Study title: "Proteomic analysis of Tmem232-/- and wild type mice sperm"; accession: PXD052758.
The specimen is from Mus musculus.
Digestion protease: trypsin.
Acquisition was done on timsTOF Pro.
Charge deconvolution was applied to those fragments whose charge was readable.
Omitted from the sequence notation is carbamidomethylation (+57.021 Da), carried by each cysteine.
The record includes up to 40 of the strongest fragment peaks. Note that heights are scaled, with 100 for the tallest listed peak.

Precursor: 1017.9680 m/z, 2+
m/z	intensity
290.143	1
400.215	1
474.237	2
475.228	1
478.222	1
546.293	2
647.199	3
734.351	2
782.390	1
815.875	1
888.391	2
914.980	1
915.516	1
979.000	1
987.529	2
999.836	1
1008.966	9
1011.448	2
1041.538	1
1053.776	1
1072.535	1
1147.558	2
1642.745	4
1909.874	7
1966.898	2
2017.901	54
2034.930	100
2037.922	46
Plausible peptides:
1. QGCGEDKICQSNLQLER (toss-up)
Observed mass: 2033.921 Da
Fragment assignments: y3-NH3 400.215, b6 647.199, b8 888.391, y8 987.529, precursor-H2O^2 1008.966, y9 1147.558, precursor 2034.930